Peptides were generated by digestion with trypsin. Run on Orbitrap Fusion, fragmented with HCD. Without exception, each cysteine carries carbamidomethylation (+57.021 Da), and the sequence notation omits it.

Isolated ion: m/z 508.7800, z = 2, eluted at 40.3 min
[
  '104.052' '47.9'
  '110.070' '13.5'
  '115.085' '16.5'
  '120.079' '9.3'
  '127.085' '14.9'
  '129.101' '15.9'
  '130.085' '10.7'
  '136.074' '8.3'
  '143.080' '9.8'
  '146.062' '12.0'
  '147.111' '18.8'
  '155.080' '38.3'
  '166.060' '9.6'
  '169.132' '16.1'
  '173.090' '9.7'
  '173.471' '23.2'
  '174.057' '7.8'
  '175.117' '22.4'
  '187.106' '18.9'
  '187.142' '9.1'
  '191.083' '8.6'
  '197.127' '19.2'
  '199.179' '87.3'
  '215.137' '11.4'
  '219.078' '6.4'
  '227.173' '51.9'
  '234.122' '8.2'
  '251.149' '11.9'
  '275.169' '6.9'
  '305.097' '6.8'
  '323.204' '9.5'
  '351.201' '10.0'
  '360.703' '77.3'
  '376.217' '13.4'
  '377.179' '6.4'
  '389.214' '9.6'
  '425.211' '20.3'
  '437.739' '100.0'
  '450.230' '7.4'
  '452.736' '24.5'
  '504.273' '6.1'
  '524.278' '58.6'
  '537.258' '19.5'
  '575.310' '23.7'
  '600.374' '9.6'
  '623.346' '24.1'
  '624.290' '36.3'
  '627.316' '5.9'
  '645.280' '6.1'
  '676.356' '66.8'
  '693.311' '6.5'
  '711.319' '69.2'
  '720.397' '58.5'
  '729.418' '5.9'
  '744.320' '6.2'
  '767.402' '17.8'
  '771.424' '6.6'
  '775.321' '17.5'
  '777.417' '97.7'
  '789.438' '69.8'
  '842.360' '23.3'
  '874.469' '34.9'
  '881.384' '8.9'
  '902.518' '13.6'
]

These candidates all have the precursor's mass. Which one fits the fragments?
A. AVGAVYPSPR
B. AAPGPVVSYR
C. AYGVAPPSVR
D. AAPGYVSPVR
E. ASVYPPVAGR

B

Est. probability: 0.99
Assigned peaks: 115.09 = a2; 136.07 = imm Y; 143.08 = b2; 175.12 = y1; 351.20 = int. PGPV; 360.70 = y6^2; 389.21 = y7^2; 425.21 = y3; 437.74 = y8^2; 524.28 = y4; 623.35 = y5; 720.40 = y6; 777.42 = y7; 874.47 = y8
Likely interfering peptide: LLITAQTQK, charge 2, m/z 508.31; its peaks: 147.11 = y1; 227.17 = b2; 275.17 = y2; 376.22 = y3; 504.27 = y4; 575.31 = y5; 676.36 = y6; 789.44 = y7; 902.52 = y8